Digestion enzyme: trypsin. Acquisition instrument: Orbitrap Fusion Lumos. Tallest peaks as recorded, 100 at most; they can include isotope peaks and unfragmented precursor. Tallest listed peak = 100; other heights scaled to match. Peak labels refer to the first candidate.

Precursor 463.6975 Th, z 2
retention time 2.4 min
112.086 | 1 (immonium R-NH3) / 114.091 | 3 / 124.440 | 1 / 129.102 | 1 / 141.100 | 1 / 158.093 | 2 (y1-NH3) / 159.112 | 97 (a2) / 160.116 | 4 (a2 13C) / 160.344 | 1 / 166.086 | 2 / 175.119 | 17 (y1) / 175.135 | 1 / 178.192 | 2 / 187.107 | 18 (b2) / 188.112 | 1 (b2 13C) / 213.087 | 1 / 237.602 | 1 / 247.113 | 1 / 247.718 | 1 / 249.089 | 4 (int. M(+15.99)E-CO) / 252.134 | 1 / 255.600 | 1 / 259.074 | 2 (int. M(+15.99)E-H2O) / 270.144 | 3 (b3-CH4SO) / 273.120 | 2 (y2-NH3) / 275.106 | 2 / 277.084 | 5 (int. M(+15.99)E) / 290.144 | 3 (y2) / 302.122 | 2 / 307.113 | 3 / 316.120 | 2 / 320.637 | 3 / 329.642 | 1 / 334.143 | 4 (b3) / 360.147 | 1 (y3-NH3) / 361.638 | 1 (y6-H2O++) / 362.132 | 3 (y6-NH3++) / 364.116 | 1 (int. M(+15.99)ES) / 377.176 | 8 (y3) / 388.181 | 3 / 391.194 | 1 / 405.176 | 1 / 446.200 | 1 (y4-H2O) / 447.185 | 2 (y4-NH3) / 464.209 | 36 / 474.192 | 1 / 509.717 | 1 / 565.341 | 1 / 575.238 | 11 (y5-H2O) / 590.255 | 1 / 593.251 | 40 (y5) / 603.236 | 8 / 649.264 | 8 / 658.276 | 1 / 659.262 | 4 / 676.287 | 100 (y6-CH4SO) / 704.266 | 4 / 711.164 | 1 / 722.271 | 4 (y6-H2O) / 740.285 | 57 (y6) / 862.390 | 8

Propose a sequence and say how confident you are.
1. SVM(+15.99)ESSDR | 0.99

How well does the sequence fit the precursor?
Against the calculated m/z of 463.6978, the error is -0.7 ppm.

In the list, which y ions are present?
y1, y2, y3, y5 and y6.

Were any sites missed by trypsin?
Missed cleavages: none.

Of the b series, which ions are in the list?
b2 and b3.